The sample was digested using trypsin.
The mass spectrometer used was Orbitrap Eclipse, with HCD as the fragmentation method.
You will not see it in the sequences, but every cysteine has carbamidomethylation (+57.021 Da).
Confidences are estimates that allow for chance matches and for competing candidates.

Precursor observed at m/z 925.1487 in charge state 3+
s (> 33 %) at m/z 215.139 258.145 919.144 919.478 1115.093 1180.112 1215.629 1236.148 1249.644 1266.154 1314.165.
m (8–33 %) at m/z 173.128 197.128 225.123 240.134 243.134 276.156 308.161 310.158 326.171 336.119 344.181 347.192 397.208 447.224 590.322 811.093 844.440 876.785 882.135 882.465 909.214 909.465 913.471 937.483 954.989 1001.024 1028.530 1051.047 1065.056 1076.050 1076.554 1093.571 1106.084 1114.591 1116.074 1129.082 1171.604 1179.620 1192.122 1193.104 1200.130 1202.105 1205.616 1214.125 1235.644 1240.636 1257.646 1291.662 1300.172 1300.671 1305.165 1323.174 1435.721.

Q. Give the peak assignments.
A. 215.139 (a2); 225.123 (b2-H2O); 243.134 (b2); 258.145 (y2-H2O); 276.156 (y2); 326.171 (b3-H2O); 344.181 (b3); 347.192 (y3); 397.208 (b4-H2O); 590.322 (y10(2+)); 844.440 (y21(3+)); 882.135 (y22(3+)); 882.465 (y22(3+) M+1); 919.144 (parent-H2O(3+)); 919.478 (parent-NH3(3+)); 954.989 (b16(2+)); 1001.024 (y16(2+)); 1065.056 (y17(2+)); 1076.050 (b18(2+)); 1076.554 (b18(2+) M+1); 1106.084 (y18-NH3(2+)); 1114.591 (y18(2+)); 1115.093 (y18(2+) M+1); 1171.604 (y19-NH3(2+)); 1180.112 (y19(2+)); 1205.616 (b20-NH3(2+)); 1214.125 (b20(2+)); 1215.629 (y20(2+)); 1240.636 (b21-H2O(2+)); 1249.644 (b21(2+)); 1257.646 (y21-NH3(2+)); 1266.154 (y21(2+)); 1300.671 (b11-H2O); 1305.165 (b22-H2O(2+)); 1314.165 (b22(2+))

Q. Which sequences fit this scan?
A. ELTAMVQKRFNFETGRIELYAEK
Probability: 99%
Lower-ranked matches: -